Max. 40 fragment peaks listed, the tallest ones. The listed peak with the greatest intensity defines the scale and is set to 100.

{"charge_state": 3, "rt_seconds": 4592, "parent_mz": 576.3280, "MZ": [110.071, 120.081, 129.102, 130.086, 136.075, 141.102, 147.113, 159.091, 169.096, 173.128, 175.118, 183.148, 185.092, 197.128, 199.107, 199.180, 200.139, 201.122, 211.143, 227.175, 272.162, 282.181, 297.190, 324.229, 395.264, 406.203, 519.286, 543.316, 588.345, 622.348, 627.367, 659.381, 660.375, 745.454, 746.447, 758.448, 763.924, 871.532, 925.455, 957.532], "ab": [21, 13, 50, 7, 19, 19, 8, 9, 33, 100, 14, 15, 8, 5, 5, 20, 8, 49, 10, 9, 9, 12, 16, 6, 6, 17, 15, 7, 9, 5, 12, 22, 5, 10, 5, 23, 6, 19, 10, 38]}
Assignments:
  141.10 int(PA-CO)
  169.10 int(PA)
  173.13 a2
  175.12 y1
  199.11 int(TP)
  199.18 int(LL-CO)
  200.14 int(AK)
  201.12 b2
  227.18 int(LL)
  272.16 b3
  297.19 int(PAK)
  406.20 y4
  519.29 y5
  543.32 y10(2+)
  627.37 y12(2+)
  745.45 y7
  763.92 y15(2+)
  957.53 y9
Candidates:
  SLATTPAKPDLLLSGSR (99%)
PTMs: none
Elemental formula: C75H131N21O25
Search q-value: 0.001
Protein: Small ribosomal subunit protein RACK1 (DASC09_035280, A0AAV5QN41)
Residues the ladder does not order: S1-L2, P6-A7, P9-D10, S14-S16

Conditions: Organism(s): Saccharomycopsis capsularis. The sample: strain: NRRL Y-17639; genotype: tRNA-Leu(CAG) deletion; material: cells; treatment: sporulation condition; medium: YM agar; time: 24 days at 25 °C. For digestion, trypsin was used. Acquisition: HCD on Q Exactive.